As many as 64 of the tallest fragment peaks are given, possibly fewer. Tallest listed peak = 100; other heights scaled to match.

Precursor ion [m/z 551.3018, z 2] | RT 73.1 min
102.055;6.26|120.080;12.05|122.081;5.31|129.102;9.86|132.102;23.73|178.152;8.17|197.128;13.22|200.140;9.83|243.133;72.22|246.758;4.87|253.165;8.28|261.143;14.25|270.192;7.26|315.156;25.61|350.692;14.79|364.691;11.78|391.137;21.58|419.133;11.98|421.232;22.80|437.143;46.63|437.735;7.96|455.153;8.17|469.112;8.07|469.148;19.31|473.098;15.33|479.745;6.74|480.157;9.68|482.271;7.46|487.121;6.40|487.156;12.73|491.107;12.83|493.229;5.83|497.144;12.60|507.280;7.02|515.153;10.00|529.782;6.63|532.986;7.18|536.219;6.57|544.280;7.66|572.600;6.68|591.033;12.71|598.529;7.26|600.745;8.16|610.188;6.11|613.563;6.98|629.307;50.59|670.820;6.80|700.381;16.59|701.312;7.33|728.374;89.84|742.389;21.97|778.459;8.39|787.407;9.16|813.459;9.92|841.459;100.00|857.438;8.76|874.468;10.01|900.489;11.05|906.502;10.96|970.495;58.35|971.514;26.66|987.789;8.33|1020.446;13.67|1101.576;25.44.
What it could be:
- LRPDM[Oxidation]VLEL (0.99)
Theoretical neutral mass: 1100.5900 Da
Error: -0.8 ppm
Backbone bonds with an ion: 6 of 8
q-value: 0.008
Protein match: Clathrin heavy chain 2 (CLTCL1, P53675)
Protein positions: 1577-1585
Precursor neutral mass: 1100.589 Da
Order taken from the database: L1-R2, P3-D4
What each peak is: immonium E (102.055) | y1 (132.102) | y2-H2O (243.133) | b2-NH3 (253.165) | y2 (261.143) | b2 (270.192) | b5++ (315.156) | b6++ (364.691) | b7++ (421.232) | b4 (482.271) | b5 (629.307) | a6 (700.381) | internal PDM[Oxidation]VLE (701.312) | b6 (728.374) | a7 (813.459) | b7 (841.459) | b8-CH4SO (906.502) | b8 (970.495)

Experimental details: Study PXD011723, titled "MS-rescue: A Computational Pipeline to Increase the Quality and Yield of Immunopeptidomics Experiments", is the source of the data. In terms of species, the sample is from Homo sapiens. Immunopeptidomics of the Jurkat T-cell leukemia line, in which HLA class I peptides were isolated after cell lysis with different detergents at concentrations above or below their critical micelle concentration. The data serve to test a computational pipeline that refines peptide-spectrum assignment using the HLA allele binding specificities of the cell line. These are peptides measured without any protease digest. Analysis was carried out on Orbitrap Fusion Lumos.